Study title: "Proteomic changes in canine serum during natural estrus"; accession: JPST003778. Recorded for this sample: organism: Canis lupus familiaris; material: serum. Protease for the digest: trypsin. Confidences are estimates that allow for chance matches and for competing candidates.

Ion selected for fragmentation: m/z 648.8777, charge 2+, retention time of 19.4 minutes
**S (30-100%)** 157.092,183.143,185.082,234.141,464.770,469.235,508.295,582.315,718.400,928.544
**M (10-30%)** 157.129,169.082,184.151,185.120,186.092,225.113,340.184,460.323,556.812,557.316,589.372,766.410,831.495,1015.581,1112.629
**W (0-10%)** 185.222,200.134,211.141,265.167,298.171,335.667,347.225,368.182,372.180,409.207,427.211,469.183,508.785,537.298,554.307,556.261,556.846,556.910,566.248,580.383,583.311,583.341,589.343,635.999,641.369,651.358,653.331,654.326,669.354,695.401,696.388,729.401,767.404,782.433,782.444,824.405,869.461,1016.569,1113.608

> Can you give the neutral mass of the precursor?
Mass (neutral) 1295.741 Da, computed as (m/z − 1.00728) × 2.

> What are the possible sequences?
1. ALPSPIEEIISK	99%

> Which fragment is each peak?
234.141 is y2, 347.225 is y3, 460.323 is y4, 718.400 is y6, 831.495 is y7, 928.544 is y8, 464.770 is y8^2, 1015.581 is y9, 508.295 is y9^2, 1112.629 is y10, 556.812 is y10^2, 372.180 is internal-IEE, 469.235 is internal-PIEE, 582.315 is internal-PIEEI, 695.401 is internal-PIEEII

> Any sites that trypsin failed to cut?
None.

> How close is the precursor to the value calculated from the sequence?
Compared with the calculated m/z (648.8741), the error amounts to +5.5 ppm.

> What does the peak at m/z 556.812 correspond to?
You are looking at y10^2 at m/z 556.812, which corresponds to the last 10 residues (PSPIEEIISK), charge 2+.